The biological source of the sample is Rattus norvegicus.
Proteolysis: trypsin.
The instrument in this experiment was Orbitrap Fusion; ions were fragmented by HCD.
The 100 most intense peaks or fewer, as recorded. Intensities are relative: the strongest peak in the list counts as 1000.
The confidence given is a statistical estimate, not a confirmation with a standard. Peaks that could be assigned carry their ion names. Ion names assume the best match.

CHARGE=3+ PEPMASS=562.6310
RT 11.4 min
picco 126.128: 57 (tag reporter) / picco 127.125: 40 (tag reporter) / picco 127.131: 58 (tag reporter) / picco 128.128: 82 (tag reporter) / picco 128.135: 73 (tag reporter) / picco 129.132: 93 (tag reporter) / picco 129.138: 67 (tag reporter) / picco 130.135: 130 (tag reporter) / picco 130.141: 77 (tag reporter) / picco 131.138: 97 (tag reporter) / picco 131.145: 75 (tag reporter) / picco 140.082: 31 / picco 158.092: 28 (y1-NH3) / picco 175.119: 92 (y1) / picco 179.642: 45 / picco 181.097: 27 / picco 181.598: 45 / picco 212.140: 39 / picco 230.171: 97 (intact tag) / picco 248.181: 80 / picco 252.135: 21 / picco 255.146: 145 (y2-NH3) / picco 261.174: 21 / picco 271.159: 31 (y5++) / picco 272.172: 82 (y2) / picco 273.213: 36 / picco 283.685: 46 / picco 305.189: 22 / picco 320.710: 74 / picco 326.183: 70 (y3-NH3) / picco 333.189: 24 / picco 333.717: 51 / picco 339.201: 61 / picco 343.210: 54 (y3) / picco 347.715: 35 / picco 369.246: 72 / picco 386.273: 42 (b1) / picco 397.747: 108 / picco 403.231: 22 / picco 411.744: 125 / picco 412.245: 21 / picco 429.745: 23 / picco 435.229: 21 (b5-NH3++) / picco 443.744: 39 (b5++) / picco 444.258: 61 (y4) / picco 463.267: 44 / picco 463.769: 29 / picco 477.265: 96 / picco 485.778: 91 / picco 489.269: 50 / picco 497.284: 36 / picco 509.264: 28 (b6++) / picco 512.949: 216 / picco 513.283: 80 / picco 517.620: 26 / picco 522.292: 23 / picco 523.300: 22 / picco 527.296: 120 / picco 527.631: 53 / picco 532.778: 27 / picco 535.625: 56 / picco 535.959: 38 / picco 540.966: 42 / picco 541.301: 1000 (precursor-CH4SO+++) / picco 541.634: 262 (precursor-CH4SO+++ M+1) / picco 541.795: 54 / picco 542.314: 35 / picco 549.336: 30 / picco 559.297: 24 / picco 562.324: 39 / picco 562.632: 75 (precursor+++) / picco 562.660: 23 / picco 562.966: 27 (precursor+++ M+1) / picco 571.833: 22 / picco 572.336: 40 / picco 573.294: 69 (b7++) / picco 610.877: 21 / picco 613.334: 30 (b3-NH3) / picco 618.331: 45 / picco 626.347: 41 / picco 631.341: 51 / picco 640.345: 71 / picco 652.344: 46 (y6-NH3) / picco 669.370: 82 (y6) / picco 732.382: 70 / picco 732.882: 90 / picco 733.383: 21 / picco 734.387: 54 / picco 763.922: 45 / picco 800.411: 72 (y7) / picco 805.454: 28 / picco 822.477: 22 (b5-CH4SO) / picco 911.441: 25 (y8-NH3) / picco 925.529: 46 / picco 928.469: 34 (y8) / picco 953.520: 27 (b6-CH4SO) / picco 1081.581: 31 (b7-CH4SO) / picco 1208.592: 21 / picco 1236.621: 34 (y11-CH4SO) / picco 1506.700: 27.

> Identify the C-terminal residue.
Residue: arginine (R).

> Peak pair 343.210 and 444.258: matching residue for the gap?
The separation is 101.048, consistent with threonine (T) at residue mass 101.048.

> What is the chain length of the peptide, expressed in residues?
12 amino acid residues.

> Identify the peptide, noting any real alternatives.
(+229.16)-RPM(+15.99)QQMQPTAPR
Probability: 0.99

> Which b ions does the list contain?
b1, b5, b6 and b7.

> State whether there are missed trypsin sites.
No, none.

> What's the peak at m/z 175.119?
The peak at m/z 175.119 is assigned to y1, which represents the last residue (R), charge 1+.

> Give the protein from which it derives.
RNA-binding protein 33 (Rbm33, D3ZTA8), residues 742 to 753; the same sequence is also encoded elsewhere (other genes: 1).